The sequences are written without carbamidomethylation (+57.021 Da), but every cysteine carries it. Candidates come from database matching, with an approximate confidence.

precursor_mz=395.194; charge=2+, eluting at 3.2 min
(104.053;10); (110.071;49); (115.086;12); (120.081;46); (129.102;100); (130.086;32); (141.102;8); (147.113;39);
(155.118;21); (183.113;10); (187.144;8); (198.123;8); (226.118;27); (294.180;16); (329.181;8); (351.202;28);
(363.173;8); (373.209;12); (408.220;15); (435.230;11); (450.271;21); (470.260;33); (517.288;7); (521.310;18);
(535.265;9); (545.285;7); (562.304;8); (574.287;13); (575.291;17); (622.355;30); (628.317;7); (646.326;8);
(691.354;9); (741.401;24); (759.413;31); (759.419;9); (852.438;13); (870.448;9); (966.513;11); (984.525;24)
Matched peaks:
147.113: y1
373.209: y3
470.260: y4
129.102: y1-18
130.086: y1-17
104.053: Imm-M
Top hit: STMPPEK
Posterior probability: 0.90
Modified residues: none
Elemental formula: C33H56N8O12S
Matched intensity: 29%
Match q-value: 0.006
Precursor neutral mass: 788.373 Da

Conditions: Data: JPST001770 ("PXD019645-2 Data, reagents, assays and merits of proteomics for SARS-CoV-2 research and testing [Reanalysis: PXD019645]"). Proteins were cut into peptides with trypsin. MS used: Orbitrap Fusion Lumos.